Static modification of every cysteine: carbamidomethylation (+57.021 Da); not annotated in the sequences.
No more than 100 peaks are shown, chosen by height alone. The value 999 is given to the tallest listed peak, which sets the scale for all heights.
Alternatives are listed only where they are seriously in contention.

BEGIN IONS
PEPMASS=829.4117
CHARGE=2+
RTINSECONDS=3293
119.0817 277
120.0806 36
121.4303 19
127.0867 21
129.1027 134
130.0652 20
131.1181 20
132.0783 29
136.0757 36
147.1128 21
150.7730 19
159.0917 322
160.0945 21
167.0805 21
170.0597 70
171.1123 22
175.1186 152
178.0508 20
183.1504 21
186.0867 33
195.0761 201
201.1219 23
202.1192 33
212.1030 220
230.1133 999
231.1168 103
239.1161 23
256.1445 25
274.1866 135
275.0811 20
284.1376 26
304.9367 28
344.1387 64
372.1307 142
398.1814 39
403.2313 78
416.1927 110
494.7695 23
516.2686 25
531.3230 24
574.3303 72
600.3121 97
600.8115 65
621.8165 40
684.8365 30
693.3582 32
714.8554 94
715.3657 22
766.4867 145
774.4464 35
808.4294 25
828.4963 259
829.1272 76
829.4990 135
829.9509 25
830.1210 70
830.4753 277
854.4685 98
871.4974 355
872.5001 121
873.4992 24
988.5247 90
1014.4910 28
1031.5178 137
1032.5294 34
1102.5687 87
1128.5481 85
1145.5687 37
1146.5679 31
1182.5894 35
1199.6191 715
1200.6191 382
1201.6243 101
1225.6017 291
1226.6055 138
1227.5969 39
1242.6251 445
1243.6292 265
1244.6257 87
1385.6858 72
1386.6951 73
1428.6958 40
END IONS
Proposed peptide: TQWPNCPSIK[Carbamyl]EVR
Confidence: probable, 90%
Mods: carbamylation on K10; Theoretical neutral mass: 1656.8042 Da; Precursor mass error: +2.8 ppm; Explained intensity: 53%; Cleavages seen: 10 of 12; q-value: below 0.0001; Organism: Dreissena polymorpha; Observed mass: 1656.809 Da
Ion assignments:
159.0917	immonium W
160.0945	immonium W isotope
175.1186	y1+
201.1219	int. SI
202.1192	a2+
212.1030	b2-H2O+
230.1133	b2+
231.1168	b2+ isotope
256.1445	int. WP-CO
274.1866	y2+
275.0811	int. NC
284.1376	int. WP
372.1307	int. PNC
398.1814	b3-H2O+
403.2313	y3+
416.1927	b3+
516.2686	y8++
574.3303	y4+
621.8165	y10++
714.8554	y11++
774.4464	y6+
854.4685	y7-NH3+
871.4974	y7+
872.5001	y7+ isotope
873.4992	y7+ 2nd isotope
1128.5481	y9-NH3+
1145.5687	y9+
1146.5679	y9+ isotope
1225.6017	y10-NH3+
1226.6055	y10-NH3+ isotope
1242.6251	y10+
1243.6292	y10+ isotope
1244.6257	y10+ 2nd isotope
1428.6958	y11+

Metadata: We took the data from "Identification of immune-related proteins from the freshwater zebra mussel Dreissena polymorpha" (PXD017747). Taxonomy: Dreissena polymorpha. Proteolysis: trypsin. Spectrometer: Q Exactive HF.